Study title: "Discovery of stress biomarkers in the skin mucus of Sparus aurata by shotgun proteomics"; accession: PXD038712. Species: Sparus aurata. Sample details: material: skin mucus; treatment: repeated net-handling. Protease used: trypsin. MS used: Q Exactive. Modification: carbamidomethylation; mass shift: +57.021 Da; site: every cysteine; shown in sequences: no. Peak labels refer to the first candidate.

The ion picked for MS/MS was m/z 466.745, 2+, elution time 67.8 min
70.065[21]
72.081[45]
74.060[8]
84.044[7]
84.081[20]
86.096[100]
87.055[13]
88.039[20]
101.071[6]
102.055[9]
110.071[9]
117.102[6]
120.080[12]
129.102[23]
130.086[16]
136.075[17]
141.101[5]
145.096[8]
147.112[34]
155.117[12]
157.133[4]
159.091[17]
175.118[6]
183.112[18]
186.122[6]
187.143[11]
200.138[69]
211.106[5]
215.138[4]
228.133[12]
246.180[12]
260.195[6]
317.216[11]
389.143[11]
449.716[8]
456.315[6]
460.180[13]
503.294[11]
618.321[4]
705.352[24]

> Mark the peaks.
72.081,Imm-V
84.081,Imm-K-NH3
86.096,Imm-L/I
87.055,a1
88.039,Imm-D
129.102,y1-H2O
130.086,y1-NH3
147.112,y1
159.091,Imm-W
200.138,a2
211.106,b2-NH3
228.133,b2
246.180,y2
317.216,y3
389.143,internal SDW
460.180,internal SDWA
503.294,y4
618.321,y5
705.352,y6

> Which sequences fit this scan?
NLSDWAVK
P(correct): 99%

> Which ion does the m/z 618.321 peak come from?
Identity of m/z 618.321: y5 - the last 5 residues (DWAVK), charge 1+.